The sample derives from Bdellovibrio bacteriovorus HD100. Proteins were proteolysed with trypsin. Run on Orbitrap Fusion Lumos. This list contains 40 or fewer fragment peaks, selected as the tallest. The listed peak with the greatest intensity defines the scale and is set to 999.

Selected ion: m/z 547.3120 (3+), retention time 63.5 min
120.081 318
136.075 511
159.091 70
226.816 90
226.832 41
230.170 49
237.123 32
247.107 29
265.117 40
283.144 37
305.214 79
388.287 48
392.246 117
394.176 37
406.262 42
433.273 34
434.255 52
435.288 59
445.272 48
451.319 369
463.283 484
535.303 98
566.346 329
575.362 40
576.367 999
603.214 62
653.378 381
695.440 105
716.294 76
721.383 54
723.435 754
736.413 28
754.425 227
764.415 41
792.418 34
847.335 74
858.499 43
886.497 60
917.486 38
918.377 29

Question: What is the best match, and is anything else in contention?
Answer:
1. (tmtpro)-SAIFYTSDK(tmtpro), 99%

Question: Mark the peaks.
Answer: F immonium (120.081), Y immonium (136.075), int YT-CO (237.123), int YT-H2O (247.107), int YT (265.117), intact tag (305.214), b1 (392.246), a2 (435.288), b2-H2O (445.272), y1 (451.319), b2 (463.283), y2 (566.346), b3 (576.367), y3 (653.378), a4 (695.440), b4 (723.435), y4-H2O (736.413), y4 (754.425), a5 (858.499), b5 (886.497), y5 (917.486)

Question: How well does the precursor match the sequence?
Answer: Calculated m/z 547.3111 implies an error of +1.7 ppm.

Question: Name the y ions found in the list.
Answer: y1, y2, y3, y4 and y5.

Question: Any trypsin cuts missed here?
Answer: It has none.